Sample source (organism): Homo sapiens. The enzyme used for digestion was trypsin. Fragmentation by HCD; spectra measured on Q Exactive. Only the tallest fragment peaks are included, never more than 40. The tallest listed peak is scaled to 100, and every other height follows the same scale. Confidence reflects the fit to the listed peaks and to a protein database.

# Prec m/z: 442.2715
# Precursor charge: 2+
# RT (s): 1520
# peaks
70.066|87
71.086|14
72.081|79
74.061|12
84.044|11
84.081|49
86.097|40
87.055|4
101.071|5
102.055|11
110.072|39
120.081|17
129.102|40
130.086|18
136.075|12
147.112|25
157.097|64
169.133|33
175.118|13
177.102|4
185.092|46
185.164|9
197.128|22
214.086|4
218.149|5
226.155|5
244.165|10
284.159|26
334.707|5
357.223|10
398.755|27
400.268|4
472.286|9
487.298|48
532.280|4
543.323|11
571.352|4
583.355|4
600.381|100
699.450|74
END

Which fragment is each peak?
70.066 (imm. P), 72.081 (imm. V), 74.061 (imm. T), 84.081 (imm. K-NH3), 157.097 (a2), 169.133 (internal-PV-CO), 175.118 (y1), 185.092 (b2), 197.128 (internal-PV), 284.159 (b3), 398.755 (y7^2), 472.286 (y4), 583.355 (y5-NH3), 600.381 (y5), 699.450 (y6)

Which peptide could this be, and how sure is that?
SPVKTVPR (0.99)